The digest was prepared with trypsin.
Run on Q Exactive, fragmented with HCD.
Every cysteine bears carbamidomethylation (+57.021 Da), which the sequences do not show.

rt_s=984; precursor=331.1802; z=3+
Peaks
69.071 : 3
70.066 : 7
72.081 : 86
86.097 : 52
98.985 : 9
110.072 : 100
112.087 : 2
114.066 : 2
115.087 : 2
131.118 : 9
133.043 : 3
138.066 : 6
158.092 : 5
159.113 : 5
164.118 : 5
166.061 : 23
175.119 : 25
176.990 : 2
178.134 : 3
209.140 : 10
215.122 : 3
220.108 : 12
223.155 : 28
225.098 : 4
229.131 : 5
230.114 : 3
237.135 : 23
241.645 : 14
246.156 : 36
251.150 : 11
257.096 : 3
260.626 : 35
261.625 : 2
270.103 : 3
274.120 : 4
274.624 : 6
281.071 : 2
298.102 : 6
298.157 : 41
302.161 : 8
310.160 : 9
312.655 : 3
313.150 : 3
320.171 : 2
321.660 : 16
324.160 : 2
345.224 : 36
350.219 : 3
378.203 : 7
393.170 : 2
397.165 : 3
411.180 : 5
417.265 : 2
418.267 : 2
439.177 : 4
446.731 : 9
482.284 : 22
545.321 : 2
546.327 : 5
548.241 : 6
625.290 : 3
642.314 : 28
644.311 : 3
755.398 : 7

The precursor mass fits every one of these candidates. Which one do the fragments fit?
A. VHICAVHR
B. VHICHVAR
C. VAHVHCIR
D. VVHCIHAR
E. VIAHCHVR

The answer is B.

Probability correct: 0.99
Peak assignments: {"72.081": "immonium V", "86.097": "immonium L/I", "110.072": "immonium H", "112.087": "immonium R-NH3", "133.043": "immonium C(cam)", "158.092": "y1-NH3", "175.119": "y1", "209.140": "a2", "223.155": "HI-CO internal", "229.131": "y2-NH3", "237.135": "b2", "241.645": "y4++", "246.156": "y2", "251.150": "HI internal", "274.120": "IC internal", "298.157": "y7+++", "313.150": "y5-NH3++", "321.660": "y5++", "324.160": "b5++", "345.224": "y3", "350.219": "b3", "378.203": "y6++", "397.165": "CHV internal", "411.180": "HIC internal", "446.731": "y7++", "482.284": "y4", "548.241": "HICH internal", "625.290": "y5-NH3", "642.314": "y5", "755.398": "y6"}